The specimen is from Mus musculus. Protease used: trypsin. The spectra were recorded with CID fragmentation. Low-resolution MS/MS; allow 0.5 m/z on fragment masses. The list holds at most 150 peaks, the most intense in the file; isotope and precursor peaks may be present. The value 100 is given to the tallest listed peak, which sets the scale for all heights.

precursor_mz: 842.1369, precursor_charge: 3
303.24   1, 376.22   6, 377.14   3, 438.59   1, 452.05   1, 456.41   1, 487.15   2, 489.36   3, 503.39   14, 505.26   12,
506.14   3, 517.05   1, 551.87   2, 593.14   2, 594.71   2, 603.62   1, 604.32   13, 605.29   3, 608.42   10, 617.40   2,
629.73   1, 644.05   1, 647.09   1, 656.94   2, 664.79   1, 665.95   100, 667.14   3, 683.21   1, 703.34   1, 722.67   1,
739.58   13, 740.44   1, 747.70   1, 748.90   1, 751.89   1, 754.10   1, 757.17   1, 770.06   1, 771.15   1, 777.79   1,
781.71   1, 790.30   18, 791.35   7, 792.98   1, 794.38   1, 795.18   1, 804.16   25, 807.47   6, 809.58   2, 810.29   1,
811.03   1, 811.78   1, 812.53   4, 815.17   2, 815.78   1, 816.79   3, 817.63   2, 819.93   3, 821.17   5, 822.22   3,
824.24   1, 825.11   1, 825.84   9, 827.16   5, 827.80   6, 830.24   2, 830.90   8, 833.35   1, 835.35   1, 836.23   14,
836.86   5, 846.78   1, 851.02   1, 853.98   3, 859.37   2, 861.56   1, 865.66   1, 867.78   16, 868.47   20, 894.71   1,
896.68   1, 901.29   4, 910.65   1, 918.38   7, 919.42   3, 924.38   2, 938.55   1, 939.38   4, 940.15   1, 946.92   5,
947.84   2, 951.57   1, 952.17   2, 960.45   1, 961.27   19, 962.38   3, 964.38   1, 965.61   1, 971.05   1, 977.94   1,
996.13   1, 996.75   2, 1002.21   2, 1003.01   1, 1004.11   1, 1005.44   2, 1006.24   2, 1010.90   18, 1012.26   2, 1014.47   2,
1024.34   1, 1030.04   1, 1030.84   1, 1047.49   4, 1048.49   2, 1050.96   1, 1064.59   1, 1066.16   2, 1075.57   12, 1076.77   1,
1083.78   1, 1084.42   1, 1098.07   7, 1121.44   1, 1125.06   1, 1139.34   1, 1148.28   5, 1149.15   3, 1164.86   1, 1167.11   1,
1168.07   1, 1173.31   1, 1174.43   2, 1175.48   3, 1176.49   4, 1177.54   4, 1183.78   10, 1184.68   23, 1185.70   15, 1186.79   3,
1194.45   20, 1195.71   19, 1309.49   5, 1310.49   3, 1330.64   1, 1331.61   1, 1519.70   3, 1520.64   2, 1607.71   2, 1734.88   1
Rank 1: [TMT6plex]-TTSK[TMT6plex]EPLDFEQWVEK[TMT6plex] (confidence 99%)
Formula: C107[13C]12H185N22[15N]3O34
Error: +2.3 ppm
Explained intensity: 53%
Backbone bonds with an ion: 9 of 14
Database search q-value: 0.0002
Measured neutral mass: 2523.389 Da
Stretches of unproven order: T1-E5, P6-L7
Labelled peaks: 376.22 -> y1, 503.39 -> b5^2+, 505.26 -> y2, 506.14 -> y2 isotope, 604.32 -> y3, 605.29 -> y3 isotope, 608.42 -> b7^2+, 656.94 -> b8-18^2+, 665.95 -> b8^2+, 739.58 -> b9^2+, 790.30 -> y4, 791.35 -> y4 isotope, 804.16 -> b10^2+, 836.23 -> p-18^3+, 867.78 -> b11^2+, 918.38 -> y5, 919.42 -> y5 isotope, 961.27 -> b12^2+, 1005.44 -> b5, 1006.24 -> b5 isotope, 1010.90 -> b13^2+, 1047.49 -> y6, 1048.49 -> y6 isotope, 1066.16 -> b14-18^2+, 1176.49 -> y7-18, 1194.45 -> y7, 1309.49 -> y8, 1310.49 -> y8 isotope, 1519.70 -> y10, 1520.64 -> y10 isotope